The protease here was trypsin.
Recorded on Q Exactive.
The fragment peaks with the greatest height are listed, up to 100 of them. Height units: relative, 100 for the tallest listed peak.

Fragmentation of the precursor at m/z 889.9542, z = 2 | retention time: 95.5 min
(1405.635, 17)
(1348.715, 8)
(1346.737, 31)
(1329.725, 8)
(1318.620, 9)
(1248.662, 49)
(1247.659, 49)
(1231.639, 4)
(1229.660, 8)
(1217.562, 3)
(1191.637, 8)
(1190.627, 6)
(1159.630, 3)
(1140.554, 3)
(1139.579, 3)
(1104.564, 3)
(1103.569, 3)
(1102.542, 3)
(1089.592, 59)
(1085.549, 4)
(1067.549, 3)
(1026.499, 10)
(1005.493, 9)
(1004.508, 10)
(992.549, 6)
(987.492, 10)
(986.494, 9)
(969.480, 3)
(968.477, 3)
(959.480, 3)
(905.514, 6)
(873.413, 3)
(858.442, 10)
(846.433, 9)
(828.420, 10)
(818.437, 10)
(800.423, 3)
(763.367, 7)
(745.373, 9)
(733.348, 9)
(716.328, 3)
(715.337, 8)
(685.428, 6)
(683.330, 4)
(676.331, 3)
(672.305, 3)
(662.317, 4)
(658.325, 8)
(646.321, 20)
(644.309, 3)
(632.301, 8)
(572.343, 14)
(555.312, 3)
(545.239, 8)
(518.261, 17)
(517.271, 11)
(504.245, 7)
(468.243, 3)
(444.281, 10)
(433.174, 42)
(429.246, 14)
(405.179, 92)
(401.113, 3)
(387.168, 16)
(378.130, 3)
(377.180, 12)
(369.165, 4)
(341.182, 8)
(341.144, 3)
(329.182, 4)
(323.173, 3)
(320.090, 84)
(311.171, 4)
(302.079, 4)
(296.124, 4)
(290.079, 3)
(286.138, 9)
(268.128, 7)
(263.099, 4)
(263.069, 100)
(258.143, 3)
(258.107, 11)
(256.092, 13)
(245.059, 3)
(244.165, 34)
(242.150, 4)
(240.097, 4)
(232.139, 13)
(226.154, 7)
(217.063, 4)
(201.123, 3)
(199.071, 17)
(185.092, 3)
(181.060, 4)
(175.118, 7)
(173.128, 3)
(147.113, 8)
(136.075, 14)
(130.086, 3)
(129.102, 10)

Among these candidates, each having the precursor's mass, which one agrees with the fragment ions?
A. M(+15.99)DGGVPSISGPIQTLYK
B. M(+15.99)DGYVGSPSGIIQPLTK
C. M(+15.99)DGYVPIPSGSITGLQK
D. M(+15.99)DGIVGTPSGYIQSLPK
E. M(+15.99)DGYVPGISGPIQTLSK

(D)
Counting the matched b and y ions gives 3 for A, 3 for B, 3 for C, 12 for D and 3 for E.

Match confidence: very high, 99%
Assignments: y1 = 147.113, y2 = 244.165, y4 = 444.281, y5 = 572.343, y6 = 685.428, y8 = 905.514, y10 = 1089.592, y12 = 1247.659, y13 = 1346.737, b2 = 263.069, b3 = 320.090, b4 = 433.174, y1-H2O = 129.102, y1-NH3 = 130.086, y2-H2O = 226.154, y5-NH3 = 555.312, y12-H2O = 1229.660, b2-CH4SO = 199.071, b2-H2O = 245.059, b3-CH4SO = 256.092, b3-H2O = 302.079, b5-CH4SO = 468.243, b7-H2O = 672.305, b14-NH3 = 1405.635, a4 = 405.179, internal SL-CO = 173.128, internal PS = 185.092, internal SL = 201.123, internal IQ = 242.150, internal VGT = 258.143, internal DGI = 286.138, internal IQS-H2O = 311.171, internal IQS = 329.182, internal PSGYI = 518.261, internal PSGYIQ = 646.321, immonium Y = 136.075, y12 M+1 = 1248.662